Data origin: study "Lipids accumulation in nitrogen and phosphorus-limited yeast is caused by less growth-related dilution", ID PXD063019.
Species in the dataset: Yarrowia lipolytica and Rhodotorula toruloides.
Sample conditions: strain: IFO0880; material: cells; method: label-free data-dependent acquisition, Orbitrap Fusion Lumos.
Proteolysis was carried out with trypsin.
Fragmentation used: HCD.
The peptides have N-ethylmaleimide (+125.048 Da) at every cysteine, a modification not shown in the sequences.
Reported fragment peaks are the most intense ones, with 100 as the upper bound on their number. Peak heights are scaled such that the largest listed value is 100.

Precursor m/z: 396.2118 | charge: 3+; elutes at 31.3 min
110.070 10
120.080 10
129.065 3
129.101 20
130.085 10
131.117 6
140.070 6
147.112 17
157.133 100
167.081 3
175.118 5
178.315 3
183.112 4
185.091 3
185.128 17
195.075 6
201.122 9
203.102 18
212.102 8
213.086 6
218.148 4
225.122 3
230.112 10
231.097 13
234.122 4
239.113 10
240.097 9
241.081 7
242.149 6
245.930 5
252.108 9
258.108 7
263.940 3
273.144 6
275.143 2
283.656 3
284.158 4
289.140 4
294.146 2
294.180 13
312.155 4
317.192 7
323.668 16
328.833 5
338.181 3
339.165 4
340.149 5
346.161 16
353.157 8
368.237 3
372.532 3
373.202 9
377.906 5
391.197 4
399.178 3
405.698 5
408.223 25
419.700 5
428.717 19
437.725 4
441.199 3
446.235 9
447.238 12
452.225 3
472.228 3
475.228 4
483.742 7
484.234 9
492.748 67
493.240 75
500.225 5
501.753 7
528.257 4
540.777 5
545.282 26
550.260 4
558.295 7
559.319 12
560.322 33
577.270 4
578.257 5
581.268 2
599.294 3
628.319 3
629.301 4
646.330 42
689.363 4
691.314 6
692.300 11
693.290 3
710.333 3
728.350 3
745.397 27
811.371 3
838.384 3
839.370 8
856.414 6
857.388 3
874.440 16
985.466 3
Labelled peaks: 157.133 a2+, 493.240 y8-NH3++, 492.748 y8-H2O++, 646.330 y5+, 745.397 y6+, 545.282 y4+, 408.223 y3+, 129.101 y1-H2O+, 428.717 y7-H2O++, 185.128 b2+, 147.112 y1+, 874.440 y7+, 323.668 y5++, 294.180 y2+, 120.080 imm F, 130.085 y1-NH3+, 110.070 imm H, 239.113 int(TH), 230.112 int(QE-CO), 201.122 int(VT), 373.202 y6++, 240.097 int(QE-H2O), 252.108 int(HN), 353.157 int(THN), 258.108 int(QE), 558.295 y9++, 501.753 y8++, 273.144 y4++, 242.149 int(LQ), 500.225 int(THNF), 437.725 y7++, 183.112 int(VT-H2O), 528.257 y4-NH3+, 391.197 y3-NH3+, 629.301 y5-NH3+, 452.225 int(VTHN), 985.466 y8-NH3+, 399.178 int(HNF), 372.532 y9+++, 628.319 y5-H2O+, 338.181 int(VTH)
Rank 1: ALQEVTHNFK - confident
Modifications: none | Molecular formula: C53H83N15O16 | Monoisotopic mass: 1185.6142 Da | Explained intensity: 65% | Residues the ladder does not order: none